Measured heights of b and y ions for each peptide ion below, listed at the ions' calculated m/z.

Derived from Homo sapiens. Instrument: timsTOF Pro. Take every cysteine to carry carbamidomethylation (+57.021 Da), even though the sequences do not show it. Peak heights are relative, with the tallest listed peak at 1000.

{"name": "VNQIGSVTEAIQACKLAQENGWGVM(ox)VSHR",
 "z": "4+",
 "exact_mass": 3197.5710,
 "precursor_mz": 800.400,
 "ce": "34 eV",
 "peakList": [
  {"mz": 214.119, "intensity": 656, "assignment": "b(2)"},
  {"mz": 312.178, "intensity": 1000, "assignment": "y(2)"},
  {"mz": 342.177, "intensity": 758, "assignment": "b(3)"},
  {"mz": 399.210, "intensity": 591, "assignment": "y(3)"},
  {"mz": 455.261, "intensity": 349, "assignment": "b(4)"},
  {"mz": 498.278, "intensity": 258, "assignment": "y(4)"},
  {"mz": 698.383, "intensity": 108, "assignment": "b(7)"},
  {"mz": 800.388, "intensity": 97, "assignment": "y(14)^2+"},
  {"mz": 800.412, "intensity": 995, "assignment": "b(15)^2+"},
  {"mz": 801.404, "intensity": 387, "assignment": "y(7)"},
  {"mz": 928.473, "intensity": 382, "assignment": "b(9)"},
  {"mz": 1158.547, "intensity": 457, "assignment": "y(10)"},
  {"mz": 1251.105, "intensity": 575, "assignment": "y(22)^2+"}
]}

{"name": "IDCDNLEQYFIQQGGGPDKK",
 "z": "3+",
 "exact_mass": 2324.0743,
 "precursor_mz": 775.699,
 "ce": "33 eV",
 "peakList": [
  {"mz": 229.118, "intensity": 709, "assignment": "b(2)"},
  {"mz": 275.208, "intensity": 732, "assignment": "y(2)"},
  {"mz": 329.680, "intensity": 827, "assignment": "y(7)^2+"},
  {"mz": 389.149, "intensity": 423, "assignment": "b(3)"},
  {"mz": 393.709, "intensity": 532, "assignment": "y(8)^2+"},
  {"mz": 457.738, "intensity": 550, "assignment": "y(9)^2+"},
  {"mz": 487.287, "intensity": 314, "assignment": "y(4)"},
  {"mz": 504.176, "intensity": 514, "assignment": "b(4)"},
  {"mz": 514.280, "intensity": 477, "assignment": "y(10)^2+"},
  {"mz": 544.309, "intensity": 255, "assignment": "y(5)"},
  {"mz": 587.814, "intensity": 291, "assignment": "y(11)^2+"},
  {"mz": 601.330, "intensity": 405, "assignment": "y(6)"},
  {"mz": 618.219, "intensity": 1000, "assignment": "b(5)"},
  {"mz": 658.352, "intensity": 882, "assignment": "y(7)"},
  {"mz": 669.346, "intensity": 291, "assignment": "y(12)^2+"},
  {"mz": 731.303, "intensity": 41, "assignment": "b(6)"},
  {"mz": 733.375, "intensity": 455, "assignment": "y(13)^2+"},
  {"mz": 786.410, "intensity": 205, "assignment": "y(8)"},
  {"mz": 797.897, "intensity": 432, "assignment": "y(14)^2+"},
  {"mz": 854.439, "intensity": 354, "assignment": "y(15)^2+"},
  {"mz": 860.345, "intensity": 450, "assignment": "b(7)"},
  {"mz": 911.460, "intensity": 396, "assignment": "y(16)^2+"},
  {"mz": 914.469, "intensity": 186, "assignment": "y(9)"},
  {"mz": 968.974, "intensity": 386, "assignment": "y(17)^2+"},
  {"mz": 988.404, "intensity": 214, "assignment": "b(8)"},
  {"mz": 1027.553, "intensity": 218, "assignment": "y(10)"},
  {"mz": 1048.989, "intensity": 854, "assignment": "y(18)^2+"},
  {"mz": 1106.502, "intensity": 559, "assignment": "y(19)^2+"},
  {"mz": 1174.621, "intensity": 336, "assignment": "y(11)"},
  {"mz": 1298.536, "intensity": 364, "assignment": "b(10)"}
]}

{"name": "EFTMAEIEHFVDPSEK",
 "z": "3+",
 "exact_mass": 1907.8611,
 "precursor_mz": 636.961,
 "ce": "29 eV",
 "peakList": [
  {"mz": 276.155, "intensity": 320, "assignment": "y(2)"},
  {"mz": 277.118, "intensity": 270, "assignment": "b(2)"},
  {"mz": 363.187, "intensity": 187, "assignment": "y(3)"},
  {"mz": 378.166, "intensity": 122, "assignment": "b(3)"},
  {"mz": 460.240, "intensity": 1000, "assignment": "y(4)"},
  {"mz": 479.735, "intensity": 205, "assignment": "y(8)^2+"},
  {"mz": 544.256, "intensity": 290, "assignment": "y(9)^2+"},
  {"mz": 544.740, "intensity": 222, "assignment": "b(9)^2+"},
  {"mz": 575.267, "intensity": 222, "assignment": "y(5)"},
  {"mz": 580.244, "intensity": 270, "assignment": "b(5)"},
  {"mz": 600.798, "intensity": 394, "assignment": "y(10)^2+"},
  {"mz": 665.320, "intensity": 190, "assignment": "y(11)^2+"},
  {"mz": 667.808, "intensity": 209, "assignment": "b(11)^2+"},
  {"mz": 674.336, "intensity": 109, "assignment": "y(6)"},
  {"mz": 700.838, "intensity": 625, "assignment": "y(12)^2+"},
  {"mz": 709.286, "intensity": 124, "assignment": "b(6)"},
  {"mz": 766.359, "intensity": 222, "assignment": "y(13)^2+"},
  {"mz": 816.882, "intensity": 318, "assignment": "y(14)^2+"},
  {"mz": 817.364, "intensity": 826, "assignment": "b(14)^2+"},
  {"mz": 821.404, "intensity": 216, "assignment": "y(7)"},
  {"mz": 890.417, "intensity": 148, "assignment": "y(15)^2+"},
  {"mz": 951.413, "intensity": 299, "assignment": "b(8)"},
  {"mz": 958.463, "intensity": 41, "assignment": "y(8)"},
  {"mz": 1087.505, "intensity": 220, "assignment": "y(9)"},
  {"mz": 1088.472, "intensity": 222, "assignment": "b(9)"},
  {"mz": 1200.589, "intensity": 122, "assignment": "y(10)"},
  {"mz": 1329.632, "intensity": 115, "assignment": "y(11)"},
  {"mz": 1400.669, "intensity": 120, "assignment": "y(12)"}
]}

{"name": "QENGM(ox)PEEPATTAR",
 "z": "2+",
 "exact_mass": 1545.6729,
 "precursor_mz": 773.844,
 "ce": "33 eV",
 "peakList": [
  {"mz": 372.151, "intensity": 340, "assignment": "b(3)"},
  {"mz": 429.173, "intensity": 928, "assignment": "b(4)"},
  {"mz": 448.251, "intensity": 1000, "assignment": "y(4)"},
  {"mz": 576.208, "intensity": 732, "assignment": "b(5)"},
  {"mz": 616.341, "intensity": 423, "assignment": "y(6)"},
  {"mz": 673.261, "intensity": 928, "assignment": "b(6)"},
  {"mz": 931.346, "intensity": 825, "assignment": "b(8)"},
  {"mz": 971.479, "intensity": 464, "assignment": "y(9)"}
]}

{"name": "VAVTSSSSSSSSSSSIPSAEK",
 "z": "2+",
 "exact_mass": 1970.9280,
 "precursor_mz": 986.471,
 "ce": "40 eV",
 "peakList": [
  {"mz": 276.155, "intensity": 352, "assignment": "y(2)"},
  {"mz": 347.193, "intensity": 512, "assignment": "y(3)"},
  {"mz": 371.229, "intensity": 253, "assignment": "b(4)"},
  {"mz": 434.225, "intensity": 704, "assignment": "y(4)"},
  {"mz": 458.261, "intensity": 383, "assignment": "b(5)"},
  {"mz": 531.277, "intensity": 1000, "assignment": "y(5)"},
  {"mz": 545.293, "intensity": 407, "assignment": "b(6)"},
  {"mz": 632.325, "intensity": 500, "assignment": "b(7)"},
  {"mz": 644.361, "intensity": 568, "assignment": "y(6)"},
  {"mz": 719.357, "intensity": 494, "assignment": "b(8)"},
  {"mz": 806.389, "intensity": 241, "assignment": "b(9)"},
  {"mz": 893.421, "intensity": 364, "assignment": "b(10)"},
  {"mz": 905.457, "intensity": 340, "assignment": "y(9)"},
  {"mz": 1253.586, "intensity": 179, "assignment": "y(13)"}
]}

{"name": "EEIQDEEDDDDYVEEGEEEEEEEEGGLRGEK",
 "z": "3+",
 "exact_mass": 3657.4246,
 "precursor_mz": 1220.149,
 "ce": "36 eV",
 "peakList": [
  {"mz": 259.092, "intensity": 678, "assignment": "b(2)"},
  {"mz": 333.177, "intensity": 704, "assignment": "y(3)"},
  {"mz": 372.177, "intensity": 290, "assignment": "b(3)"},
  {"mz": 500.235, "intensity": 947, "assignment": "b(4)"},
  {"mz": 552.270, "intensity": 474, "assignment": "y(10)^2+"},
  {"mz": 681.313, "intensity": 803, "assignment": "y(12)^2+"},
  {"mz": 716.405, "intensity": 329, "assignment": "y(7)"},
  {"mz": 744.305, "intensity": 263, "assignment": "b(6)"},
  {"mz": 745.834, "intensity": 375, "assignment": "y(13)^2+"},
  {"mz": 873.347, "intensity": 283, "assignment": "b(7)"},
  {"mz": 874.876, "intensity": 1000, "assignment": "y(15)^2+"},
  {"mz": 903.387, "intensity": 447, "assignment": "y(16)^2+"},
  {"mz": 967.909, "intensity": 474, "assignment": "y(17)^2+"},
  {"mz": 988.374, "intensity": 342, "assignment": "b(8)"},
  {"mz": 1032.430, "intensity": 579, "assignment": "y(18)^2+"},
  {"mz": 1081.964, "intensity": 493, "assignment": "y(19)^2+"},
  {"mz": 1163.496, "intensity": 572, "assignment": "y(20)^2+"},
  {"mz": 1221.009, "intensity": 592, "assignment": "y(21)^2+"},
  {"mz": 1522.592, "intensity": 710, "assignment": "y(26)^2+"}
]}